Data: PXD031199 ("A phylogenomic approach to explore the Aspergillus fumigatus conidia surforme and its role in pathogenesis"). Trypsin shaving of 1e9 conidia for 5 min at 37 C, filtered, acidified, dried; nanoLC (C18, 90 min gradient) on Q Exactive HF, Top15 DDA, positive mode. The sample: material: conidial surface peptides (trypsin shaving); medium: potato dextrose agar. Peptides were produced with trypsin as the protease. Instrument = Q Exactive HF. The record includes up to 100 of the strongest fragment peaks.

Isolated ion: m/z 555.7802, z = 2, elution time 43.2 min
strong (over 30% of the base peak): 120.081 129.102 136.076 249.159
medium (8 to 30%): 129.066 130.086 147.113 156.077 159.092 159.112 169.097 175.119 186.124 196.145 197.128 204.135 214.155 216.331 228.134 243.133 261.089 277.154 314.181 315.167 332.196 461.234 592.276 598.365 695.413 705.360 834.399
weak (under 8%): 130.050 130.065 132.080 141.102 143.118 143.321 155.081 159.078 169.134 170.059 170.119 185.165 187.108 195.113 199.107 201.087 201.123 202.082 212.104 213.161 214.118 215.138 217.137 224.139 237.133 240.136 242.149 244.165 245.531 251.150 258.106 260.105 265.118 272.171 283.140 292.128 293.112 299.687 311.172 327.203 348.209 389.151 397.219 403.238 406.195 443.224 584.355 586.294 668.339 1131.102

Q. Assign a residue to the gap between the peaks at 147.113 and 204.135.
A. The gap comes to 57.022. The residue that fits is glycine (G), residue mass 57.021.

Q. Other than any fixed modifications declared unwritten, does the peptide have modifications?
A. No modifications to list.

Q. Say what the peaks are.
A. {"y1 +K": 147.11, "y2 +G": 204.14, "y3 +Q": 332.20, "y4 +E": 461.23, "y5 +M": 592.28, "y6 +L": 705.36, "y7 +E": 834.40, "b2 +IY": 277.15, "b3 +E": 406.20, "y1-H2O": 129.10, "y1-NH3": 130.09, "y2-H2O": 186.12, "y2-NH3": 187.11, "y3-H2O": 314.18, "y3-NH3": 315.17, "y4-H2O": 443.22, "a2": 249.16, "int MEQ": 389.15, "immonium Y": 136.08}

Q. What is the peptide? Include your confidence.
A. IYELMEQGK, 99%

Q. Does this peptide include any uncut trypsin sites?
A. Zero missed sites.

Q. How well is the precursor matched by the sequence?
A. Theoretical m/z = 555.7786, thus error = +2.8 ppm.

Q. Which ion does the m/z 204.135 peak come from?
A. Ion: y2. m/z: 204.135. Corresponds to the last 2 residues (GK), charge 1+.

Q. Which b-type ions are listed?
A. b2 and b3.